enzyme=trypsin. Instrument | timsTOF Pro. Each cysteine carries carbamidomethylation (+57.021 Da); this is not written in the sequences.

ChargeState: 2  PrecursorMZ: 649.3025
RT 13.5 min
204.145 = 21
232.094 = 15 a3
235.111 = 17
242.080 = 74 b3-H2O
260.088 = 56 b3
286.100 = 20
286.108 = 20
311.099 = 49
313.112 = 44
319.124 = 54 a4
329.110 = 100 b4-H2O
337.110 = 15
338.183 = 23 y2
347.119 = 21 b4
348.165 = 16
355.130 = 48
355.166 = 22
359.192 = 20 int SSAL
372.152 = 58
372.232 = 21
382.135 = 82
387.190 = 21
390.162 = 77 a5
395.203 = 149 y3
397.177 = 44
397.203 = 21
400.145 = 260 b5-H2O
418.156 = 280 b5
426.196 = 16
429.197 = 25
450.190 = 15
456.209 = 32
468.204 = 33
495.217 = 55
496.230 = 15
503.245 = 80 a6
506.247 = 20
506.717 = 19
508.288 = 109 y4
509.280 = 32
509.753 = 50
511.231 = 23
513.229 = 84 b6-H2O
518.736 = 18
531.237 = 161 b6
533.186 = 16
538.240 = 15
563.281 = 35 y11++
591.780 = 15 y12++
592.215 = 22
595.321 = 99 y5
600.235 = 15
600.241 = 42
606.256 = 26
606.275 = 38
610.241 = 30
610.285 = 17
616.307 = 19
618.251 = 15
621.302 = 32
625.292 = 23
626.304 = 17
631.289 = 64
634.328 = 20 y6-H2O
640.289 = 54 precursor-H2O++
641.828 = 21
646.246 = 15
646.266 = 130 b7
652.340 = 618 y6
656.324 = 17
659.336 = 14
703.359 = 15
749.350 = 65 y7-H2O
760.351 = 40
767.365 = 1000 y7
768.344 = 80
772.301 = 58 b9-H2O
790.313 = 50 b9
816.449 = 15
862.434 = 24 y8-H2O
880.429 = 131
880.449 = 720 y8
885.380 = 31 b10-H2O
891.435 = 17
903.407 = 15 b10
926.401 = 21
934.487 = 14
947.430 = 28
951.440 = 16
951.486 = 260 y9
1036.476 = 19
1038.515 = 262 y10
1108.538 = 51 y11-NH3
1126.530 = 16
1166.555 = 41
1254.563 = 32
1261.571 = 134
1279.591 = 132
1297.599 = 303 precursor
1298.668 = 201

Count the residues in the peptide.
Number of residues: 13.

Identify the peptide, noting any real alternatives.
  DGSSALN[Deamidated]GSIGYR - confident, 99%

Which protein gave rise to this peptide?
Outer membrane autotransporter barrel domain protein (Amuc_0584, B2UPE4), residues 2287 to 2299; number of other genes with the same peptide: 2.

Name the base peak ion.
m/z: 767.365 | Ion: y7 | Description: the last 7 residues (NGSIGYR), charge 1+

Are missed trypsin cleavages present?
Count: 0.